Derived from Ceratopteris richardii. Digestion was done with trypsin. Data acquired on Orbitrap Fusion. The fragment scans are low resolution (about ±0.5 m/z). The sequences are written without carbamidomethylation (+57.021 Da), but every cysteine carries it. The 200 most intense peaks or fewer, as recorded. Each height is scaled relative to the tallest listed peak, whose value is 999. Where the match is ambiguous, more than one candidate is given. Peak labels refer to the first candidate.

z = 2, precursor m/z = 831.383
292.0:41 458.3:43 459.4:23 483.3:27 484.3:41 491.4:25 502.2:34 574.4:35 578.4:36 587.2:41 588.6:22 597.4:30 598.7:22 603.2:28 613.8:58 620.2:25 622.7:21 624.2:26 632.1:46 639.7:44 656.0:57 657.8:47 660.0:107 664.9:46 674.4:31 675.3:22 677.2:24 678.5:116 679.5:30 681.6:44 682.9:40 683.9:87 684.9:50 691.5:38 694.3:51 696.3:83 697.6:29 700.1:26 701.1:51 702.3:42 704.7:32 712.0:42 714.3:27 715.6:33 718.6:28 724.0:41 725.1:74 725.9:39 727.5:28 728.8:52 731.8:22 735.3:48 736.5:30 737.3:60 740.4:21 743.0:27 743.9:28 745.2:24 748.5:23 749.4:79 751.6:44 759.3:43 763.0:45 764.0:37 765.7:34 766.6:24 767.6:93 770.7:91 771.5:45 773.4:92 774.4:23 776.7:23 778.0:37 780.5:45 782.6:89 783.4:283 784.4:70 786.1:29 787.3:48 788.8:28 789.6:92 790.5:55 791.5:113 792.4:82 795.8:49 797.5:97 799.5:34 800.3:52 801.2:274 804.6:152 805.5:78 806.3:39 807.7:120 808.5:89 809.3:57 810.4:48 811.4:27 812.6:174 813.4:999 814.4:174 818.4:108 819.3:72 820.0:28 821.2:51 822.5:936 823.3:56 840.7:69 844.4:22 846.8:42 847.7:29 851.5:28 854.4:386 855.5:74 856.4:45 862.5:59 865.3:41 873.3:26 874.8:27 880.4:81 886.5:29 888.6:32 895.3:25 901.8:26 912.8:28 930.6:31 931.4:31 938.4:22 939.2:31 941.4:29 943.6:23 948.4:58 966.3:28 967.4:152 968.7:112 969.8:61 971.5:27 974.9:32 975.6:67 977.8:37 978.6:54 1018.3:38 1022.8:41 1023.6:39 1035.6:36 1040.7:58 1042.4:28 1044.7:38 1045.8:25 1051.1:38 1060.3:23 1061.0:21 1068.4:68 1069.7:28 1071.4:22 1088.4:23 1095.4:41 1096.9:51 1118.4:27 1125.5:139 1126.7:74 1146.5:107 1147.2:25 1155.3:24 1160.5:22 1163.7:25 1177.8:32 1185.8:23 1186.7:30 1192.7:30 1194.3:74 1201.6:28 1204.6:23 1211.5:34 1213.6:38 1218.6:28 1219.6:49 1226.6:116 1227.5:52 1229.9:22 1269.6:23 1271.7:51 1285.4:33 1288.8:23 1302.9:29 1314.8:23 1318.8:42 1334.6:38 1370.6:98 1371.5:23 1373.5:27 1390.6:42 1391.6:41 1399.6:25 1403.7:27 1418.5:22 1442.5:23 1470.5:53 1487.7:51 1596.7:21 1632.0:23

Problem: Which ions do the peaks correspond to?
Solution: y5 (696.3); y6 +S (783.4); y7 +A (854.4); y8 +I (967.4); y10 +GT (1125.5); y11 +T (1226.6); y13 +GS (1370.6); y14²⁺ +Y (767.6); b12 (1211.5); b7-H2O (677.2); b10-H2O (948.4); p-H2O²⁺ (822.5); y6 iso1 (784.4); y7 iso1 (855.5); y10 iso1 (1126.7); y11 iso1 (1227.5); y13 iso1 (1371.5)

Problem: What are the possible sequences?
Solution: QYGSTGTIASNMEFR, probability 0.99

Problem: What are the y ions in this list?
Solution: y5, y6, y7, y8, y10, y11, y13 and y14.

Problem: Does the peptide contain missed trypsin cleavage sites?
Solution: None.

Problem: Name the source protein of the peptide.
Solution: 4-coumarate--CoA ligase (KP509_25G005600, A0A8T2RMJ8), residues 390 to 404.

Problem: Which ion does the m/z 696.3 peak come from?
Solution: The identity of the m/z 696.3 peak is y5: the last 5 residues (NMEFR), charge 1+.